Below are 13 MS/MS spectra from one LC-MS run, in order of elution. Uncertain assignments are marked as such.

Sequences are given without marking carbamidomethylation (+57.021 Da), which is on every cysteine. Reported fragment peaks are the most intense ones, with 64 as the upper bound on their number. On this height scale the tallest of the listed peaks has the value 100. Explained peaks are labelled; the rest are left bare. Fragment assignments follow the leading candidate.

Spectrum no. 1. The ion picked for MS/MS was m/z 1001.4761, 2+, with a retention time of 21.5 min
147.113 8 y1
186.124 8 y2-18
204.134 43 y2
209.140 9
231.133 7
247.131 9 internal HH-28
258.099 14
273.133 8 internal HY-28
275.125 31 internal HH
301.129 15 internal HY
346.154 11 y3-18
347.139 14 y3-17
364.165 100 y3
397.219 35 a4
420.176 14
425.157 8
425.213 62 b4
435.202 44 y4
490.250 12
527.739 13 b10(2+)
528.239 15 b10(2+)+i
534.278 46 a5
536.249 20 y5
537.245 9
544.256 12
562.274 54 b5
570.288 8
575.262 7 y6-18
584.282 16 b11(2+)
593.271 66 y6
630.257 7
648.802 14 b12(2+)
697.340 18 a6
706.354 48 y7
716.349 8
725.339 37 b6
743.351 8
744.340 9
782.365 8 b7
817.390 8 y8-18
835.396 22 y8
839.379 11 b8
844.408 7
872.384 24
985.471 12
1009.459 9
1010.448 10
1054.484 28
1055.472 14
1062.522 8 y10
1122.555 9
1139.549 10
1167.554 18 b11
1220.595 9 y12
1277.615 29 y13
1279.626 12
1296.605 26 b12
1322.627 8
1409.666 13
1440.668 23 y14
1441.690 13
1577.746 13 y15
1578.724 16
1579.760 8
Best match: TSVHHYGGTNIELGTACGK
Probability: 99%
Chemical formula: C84H132N26O29S; Calculated monoisotopic mass: 2000.9374 Da; Error: +0.1 ppm; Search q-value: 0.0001; Source protein: Ribosomal protein eL8/eL30/eS12/Gadd45 domain-containing protein (MMYC01_205612, A0A175W1D9); Order not shown by the fragments: T1-H4

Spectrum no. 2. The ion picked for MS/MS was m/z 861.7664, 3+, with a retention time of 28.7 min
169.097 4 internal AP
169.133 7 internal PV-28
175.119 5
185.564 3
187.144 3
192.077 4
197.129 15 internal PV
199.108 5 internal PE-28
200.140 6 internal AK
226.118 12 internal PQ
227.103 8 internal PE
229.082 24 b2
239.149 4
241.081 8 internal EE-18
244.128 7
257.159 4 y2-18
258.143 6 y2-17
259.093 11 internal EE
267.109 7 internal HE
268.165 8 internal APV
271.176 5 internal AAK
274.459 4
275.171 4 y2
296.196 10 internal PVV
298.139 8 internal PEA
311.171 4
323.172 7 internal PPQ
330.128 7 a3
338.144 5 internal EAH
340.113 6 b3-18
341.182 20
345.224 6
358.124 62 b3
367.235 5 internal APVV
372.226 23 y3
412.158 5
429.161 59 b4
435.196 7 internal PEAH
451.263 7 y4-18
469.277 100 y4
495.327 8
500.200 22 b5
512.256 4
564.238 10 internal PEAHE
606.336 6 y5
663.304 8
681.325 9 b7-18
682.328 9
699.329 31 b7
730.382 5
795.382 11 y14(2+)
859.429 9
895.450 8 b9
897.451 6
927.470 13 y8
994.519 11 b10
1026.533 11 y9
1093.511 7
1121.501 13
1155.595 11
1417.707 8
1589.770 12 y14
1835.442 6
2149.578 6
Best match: (+42.01)-GEEAAKAPVVPEAHEVGTYHPPQK
Probability: 99%
Chemical formula: C115H175N31O37; Calculated monoisotopic mass: 2582.2765 Da; Error: +0.3 ppm; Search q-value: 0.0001; Source protein: Acetyl-coenzyme A synthetase (MMYC01_200730, A0A175WGR3); Order not shown by the fragments: G1-E2, K6-A7, P8-V9, P11-E15, G17-Y19, Q23-K24

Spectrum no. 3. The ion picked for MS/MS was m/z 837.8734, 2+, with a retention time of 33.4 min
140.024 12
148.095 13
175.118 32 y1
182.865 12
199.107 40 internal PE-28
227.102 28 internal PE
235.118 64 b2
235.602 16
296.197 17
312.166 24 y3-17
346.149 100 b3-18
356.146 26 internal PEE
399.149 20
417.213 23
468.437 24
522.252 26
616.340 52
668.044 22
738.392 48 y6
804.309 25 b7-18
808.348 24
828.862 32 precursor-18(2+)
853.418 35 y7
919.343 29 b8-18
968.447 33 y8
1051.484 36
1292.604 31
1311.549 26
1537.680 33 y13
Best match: HPEEVDDDVFYGPR
Probability: 90%
Chemical formula: C74H103N19O26; Calculated monoisotopic mass: 1673.7322 Da; Error: +0.0 ppm; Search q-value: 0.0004; Source protein: Ornithine carbamoyltransferase, mitochondrial (MMYC01_201400, A0A175WCK4); Order not shown by the fragments: E3-D6, V9-P13

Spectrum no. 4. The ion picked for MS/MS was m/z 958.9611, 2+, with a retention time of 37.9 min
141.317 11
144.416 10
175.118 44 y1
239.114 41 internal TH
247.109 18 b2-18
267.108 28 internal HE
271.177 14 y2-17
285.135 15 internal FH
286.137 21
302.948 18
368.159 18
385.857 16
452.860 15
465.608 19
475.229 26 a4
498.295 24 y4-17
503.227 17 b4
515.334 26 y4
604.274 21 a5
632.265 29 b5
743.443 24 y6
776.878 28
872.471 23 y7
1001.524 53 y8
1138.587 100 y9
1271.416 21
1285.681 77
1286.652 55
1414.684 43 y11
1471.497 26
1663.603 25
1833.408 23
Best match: YTTHEFHEEVENIIR
Probability: 99%
Chemical formula: C85H125N23O28; Calculated monoisotopic mass: 1915.9064 Da; Error: +0.6 ppm; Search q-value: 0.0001; Source protein: Cytochrome b-c1 complex subunit 2, mitochondrial (MMYC01_202011, A0A175WDA3); Order not shown by the fragments: Y1-H4, V10-E11, N12-I14

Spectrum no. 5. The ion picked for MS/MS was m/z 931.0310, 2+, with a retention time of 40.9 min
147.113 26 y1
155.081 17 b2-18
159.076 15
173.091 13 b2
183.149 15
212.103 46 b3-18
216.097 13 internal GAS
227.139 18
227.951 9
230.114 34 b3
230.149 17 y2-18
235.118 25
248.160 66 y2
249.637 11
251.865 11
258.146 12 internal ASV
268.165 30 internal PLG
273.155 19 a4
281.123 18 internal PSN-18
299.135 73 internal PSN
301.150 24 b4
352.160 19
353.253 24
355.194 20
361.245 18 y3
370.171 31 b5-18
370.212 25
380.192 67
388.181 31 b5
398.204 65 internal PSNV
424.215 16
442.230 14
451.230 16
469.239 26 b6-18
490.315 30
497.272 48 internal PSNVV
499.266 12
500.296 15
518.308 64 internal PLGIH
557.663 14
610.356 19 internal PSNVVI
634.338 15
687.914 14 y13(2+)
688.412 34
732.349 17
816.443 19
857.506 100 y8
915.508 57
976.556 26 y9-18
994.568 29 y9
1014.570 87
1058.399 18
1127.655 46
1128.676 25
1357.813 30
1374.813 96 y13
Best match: ATGASVPLGIHPSNVVITK
Probability: 99%
Chemical formula: C83H141N23O25; Calculated monoisotopic mass: 1860.0469 Da; Error: +0.3 ppm; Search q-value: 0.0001; Source protein: KOW domain-containing protein (MMYC01_202025, A0A175WEX7); Order not shown by the fragments: A1-T2, P7-I10, P12-V16

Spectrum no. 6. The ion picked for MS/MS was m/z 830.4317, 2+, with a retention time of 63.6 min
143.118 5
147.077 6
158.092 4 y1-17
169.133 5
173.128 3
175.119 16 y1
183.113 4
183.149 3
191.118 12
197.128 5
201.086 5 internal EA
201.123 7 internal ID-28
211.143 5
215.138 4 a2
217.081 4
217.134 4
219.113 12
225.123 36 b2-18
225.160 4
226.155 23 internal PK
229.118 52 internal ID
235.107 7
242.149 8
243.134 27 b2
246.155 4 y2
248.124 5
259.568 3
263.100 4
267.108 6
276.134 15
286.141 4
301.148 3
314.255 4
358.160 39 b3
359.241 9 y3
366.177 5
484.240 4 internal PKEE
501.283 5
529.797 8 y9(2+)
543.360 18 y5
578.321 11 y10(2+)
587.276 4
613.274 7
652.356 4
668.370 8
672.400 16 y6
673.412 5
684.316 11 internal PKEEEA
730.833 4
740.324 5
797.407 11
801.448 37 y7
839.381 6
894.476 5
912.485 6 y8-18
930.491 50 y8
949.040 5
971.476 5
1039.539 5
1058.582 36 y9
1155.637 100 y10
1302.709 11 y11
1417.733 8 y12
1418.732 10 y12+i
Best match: (+42.01)-SIDFPKEEEAIIAR
Probability: 99%
Chemical formula: C74H118N18O25; Calculated monoisotopic mass: 1658.8516 Da; Error: -1.6 ppm; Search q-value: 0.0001; Source protein: Isoleucine--tRNA ligase, cytoplasmic (MMYC01_202023, A0A175WCW8); Order not shown by the fragments: S1-I2, A10-I11

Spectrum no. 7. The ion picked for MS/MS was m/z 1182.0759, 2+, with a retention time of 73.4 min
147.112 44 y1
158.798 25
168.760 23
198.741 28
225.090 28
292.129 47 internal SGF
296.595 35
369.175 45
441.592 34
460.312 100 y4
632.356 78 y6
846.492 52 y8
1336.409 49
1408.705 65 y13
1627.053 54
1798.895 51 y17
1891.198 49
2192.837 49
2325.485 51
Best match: YGSGSLSGFVSQDTMTIGDITVK
Probability: 90%
Chemical formula: C102H163N25O37S; Calculated monoisotopic mass: 2362.1362 Da; Error: +0.4 ppm; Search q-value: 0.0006; Source protein: Vacuolar protease A (MMYC01_206051, A0A175VZZ4); Order not shown by the fragments: Y1-L6, S7-V10, S11-M15, T16-I17, G18-D19, I20-V22

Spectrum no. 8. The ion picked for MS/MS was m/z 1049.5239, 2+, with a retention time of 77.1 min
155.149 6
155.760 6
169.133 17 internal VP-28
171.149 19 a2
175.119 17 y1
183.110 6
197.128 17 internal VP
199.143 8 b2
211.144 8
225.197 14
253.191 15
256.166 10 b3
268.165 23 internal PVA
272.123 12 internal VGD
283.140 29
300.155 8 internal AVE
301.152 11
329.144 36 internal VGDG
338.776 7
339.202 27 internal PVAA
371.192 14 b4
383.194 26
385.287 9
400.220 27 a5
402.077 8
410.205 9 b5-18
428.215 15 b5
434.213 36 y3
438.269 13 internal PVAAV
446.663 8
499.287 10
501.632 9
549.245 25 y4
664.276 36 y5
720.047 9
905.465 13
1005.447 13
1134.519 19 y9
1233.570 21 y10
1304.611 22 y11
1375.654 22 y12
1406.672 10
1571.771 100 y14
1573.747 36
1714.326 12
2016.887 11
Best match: VVGDGVPVAAVEILDDDQMR
Probability: 99%
Chemical formula: C89H148N24O32S; Calculated monoisotopic mass: 2097.0412 Da; Error: -3.8 ppm; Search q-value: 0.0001; Source protein: D-lactate dehydrogenase (cytochrome) (MMYC01_208173, A0A175VVR3); Order not shown by the fragments: P7-V8, E12-D15, Q18-M19

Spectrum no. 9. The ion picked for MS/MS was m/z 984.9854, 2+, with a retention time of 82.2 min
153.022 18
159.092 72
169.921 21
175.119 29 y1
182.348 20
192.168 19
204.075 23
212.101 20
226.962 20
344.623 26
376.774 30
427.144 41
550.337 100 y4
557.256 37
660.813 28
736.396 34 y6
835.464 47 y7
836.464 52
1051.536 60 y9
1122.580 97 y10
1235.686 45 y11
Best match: AALTDDM(+15.99)LATDVADYLVR
Probability: 90%
Chemical formula: C84H137N21O31S; Calculated monoisotopic mass: 1967.9510 Da; Error: +2.7 ppm; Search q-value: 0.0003; Order not shown by the fragments: A1-M7, T10-D11, A13-D14, Y15-V17

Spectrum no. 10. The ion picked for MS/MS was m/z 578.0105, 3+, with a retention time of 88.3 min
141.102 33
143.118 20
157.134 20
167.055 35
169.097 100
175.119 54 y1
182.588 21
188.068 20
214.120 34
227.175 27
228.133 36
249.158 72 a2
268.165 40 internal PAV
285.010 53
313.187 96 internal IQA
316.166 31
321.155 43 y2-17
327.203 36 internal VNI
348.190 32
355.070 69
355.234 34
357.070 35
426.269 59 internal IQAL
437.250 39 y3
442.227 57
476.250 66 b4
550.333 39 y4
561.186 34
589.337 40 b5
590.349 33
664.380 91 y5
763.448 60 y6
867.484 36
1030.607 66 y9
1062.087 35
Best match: YIQALIPAVVNIVYR
Probability: 99%
Chemical formula: C83H134N20O20; Calculated monoisotopic mass: 1731.0083 Da; Error: +0.8 ppm; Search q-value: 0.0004; Source protein: Globin-sensor domain-containing protein (MMYC01_206306, A0A175VX62); Order not shown by the fragments: Y1-A4, P7-V9, V13-Y14

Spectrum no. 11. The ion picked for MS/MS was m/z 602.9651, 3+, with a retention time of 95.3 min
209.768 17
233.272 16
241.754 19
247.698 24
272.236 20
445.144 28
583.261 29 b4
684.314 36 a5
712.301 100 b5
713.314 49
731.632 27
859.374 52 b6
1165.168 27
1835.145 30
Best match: (-17.03)-QRWEEFFDALNAAVK
Probability: 60%

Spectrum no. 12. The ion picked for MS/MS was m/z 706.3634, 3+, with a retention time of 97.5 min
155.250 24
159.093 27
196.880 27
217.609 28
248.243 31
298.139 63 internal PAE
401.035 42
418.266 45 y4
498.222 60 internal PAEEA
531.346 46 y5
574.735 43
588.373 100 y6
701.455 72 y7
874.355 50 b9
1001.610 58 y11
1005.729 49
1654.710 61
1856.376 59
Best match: GGDPAEEAFLEGATALGLTGLK
Probability: 90%
Chemical formula: C93H149N23O33; Calculated monoisotopic mass: 2116.0688 Da; Error: -0.2 ppm; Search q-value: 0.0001; Source protein: phosphoserine transaminase (MMYC01_208577, A0A175W2P4); Order not shown by the fragments: G1-F9, L10-E11, G12-A15, T19-K22

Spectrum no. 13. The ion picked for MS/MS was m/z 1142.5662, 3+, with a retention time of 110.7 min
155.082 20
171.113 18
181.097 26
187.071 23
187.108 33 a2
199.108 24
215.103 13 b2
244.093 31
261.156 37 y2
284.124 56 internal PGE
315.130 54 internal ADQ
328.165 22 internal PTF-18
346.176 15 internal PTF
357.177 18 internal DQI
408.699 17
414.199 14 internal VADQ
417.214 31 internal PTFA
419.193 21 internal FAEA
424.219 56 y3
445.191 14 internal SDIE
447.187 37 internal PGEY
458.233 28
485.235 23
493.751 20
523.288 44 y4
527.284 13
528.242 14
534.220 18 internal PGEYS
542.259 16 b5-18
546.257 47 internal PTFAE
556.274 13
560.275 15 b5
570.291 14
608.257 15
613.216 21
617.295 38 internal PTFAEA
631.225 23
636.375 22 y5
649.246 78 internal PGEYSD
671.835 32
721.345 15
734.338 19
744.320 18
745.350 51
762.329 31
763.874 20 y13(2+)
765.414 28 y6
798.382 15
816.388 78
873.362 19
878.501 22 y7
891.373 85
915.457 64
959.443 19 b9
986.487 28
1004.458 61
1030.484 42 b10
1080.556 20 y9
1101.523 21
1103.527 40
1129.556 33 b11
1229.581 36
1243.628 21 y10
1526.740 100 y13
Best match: DVPTFAEAQAVADQIVMLPGEYSDIEIVYNK
Probability: 90%
Chemical formula: C154H237N35O51S; Calculated monoisotopic mass: 3424.6748 Da; Error: +0.6 ppm; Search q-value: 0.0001; Source protein: ATP synthase subunit gamma (MMYC01_200549, A0A175WGP4); Order not shown by the fragments: D1-V2, P3-F5, A6-Q9, A12-L18, P19-E21, S23-D24, N30-K31

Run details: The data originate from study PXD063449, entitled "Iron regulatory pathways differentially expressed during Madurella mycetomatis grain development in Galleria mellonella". Sample source (organism): Madurella mycetomatis. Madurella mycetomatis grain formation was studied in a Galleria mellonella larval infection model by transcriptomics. The sample: strain: MM55; material: mycelia; treatment: iron limitation; time: 7 days; medium: iron-deplete yeast nitrogen base with glucose and glutamine, pH 6.5; extract: SDS lysate, FASP tryptic digest. Cleavage enzyme: trypsin. Recorded with HCD fragmentation (instrument: Q Exactive).